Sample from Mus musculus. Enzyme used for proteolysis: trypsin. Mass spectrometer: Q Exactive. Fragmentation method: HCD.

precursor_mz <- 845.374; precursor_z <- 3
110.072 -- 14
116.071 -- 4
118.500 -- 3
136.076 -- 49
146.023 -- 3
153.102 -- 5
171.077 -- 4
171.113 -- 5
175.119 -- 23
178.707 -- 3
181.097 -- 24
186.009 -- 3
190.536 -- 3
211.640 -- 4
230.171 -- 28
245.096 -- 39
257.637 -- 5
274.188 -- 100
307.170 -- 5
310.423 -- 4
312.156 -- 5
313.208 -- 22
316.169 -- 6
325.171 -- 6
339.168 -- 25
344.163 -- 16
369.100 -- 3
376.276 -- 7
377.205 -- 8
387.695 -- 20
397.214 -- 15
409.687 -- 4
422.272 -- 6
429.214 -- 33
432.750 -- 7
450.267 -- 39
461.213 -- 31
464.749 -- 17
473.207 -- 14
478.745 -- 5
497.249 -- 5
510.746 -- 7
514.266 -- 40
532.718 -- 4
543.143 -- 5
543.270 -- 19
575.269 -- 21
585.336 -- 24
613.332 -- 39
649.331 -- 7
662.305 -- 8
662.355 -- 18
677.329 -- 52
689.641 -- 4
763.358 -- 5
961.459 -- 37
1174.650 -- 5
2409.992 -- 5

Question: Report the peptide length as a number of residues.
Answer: Length: 19 residues.

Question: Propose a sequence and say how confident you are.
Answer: [TMT6plex]-M[Oxidation]HYPM[Oxidation]VEYC[Carbamidomethyl]TPTTSGEDVR, 90%

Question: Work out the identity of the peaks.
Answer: 110.072 imm H, 136.076 imm Y, 175.119 y1+, 230.171 cleaved tag, 245.096 internal-PM[Oxidation], 257.637 b2++, 274.188 y2+, 339.168 b3++, 344.163 internal-PM[Oxidation]V, 377.205 b1+, 387.695 b4++, 450.267 b2-CH4SO+, 461.213 b5++, 473.207 internal-PM[Oxidation]VE, 510.746 b6++, 514.266 b2+, 613.332 b3-CH4SO+, 649.331 a3+, 662.305 y6+, 677.329 b3+, 763.358 y7+, 961.459 y9+

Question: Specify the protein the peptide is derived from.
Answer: Dystrophin (Dmd, P11531), residues 3345 to 3363.